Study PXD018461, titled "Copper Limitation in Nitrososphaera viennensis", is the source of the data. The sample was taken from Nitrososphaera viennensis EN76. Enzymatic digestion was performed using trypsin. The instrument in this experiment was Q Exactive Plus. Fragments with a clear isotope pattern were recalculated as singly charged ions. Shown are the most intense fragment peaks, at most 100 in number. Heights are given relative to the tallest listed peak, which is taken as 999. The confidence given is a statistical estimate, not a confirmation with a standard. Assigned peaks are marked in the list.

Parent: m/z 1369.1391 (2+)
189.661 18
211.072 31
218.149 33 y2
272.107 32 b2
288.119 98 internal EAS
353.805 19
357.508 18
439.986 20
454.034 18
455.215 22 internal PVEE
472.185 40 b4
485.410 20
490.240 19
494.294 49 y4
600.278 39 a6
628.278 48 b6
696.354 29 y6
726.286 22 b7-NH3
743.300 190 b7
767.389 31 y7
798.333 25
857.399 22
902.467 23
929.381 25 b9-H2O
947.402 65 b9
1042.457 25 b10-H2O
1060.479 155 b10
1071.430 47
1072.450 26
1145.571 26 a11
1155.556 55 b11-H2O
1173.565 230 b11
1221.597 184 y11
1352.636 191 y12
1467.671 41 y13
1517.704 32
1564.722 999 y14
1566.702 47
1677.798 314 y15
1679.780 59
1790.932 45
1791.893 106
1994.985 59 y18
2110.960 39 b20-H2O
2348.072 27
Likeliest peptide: C(+39.99)KEAGVDGFILPDMPVEEASDYLAK
Chance of being right: 0.75
Alternatives: none of these, probability 0.25
Precursor neutral mass: 2736.264 Da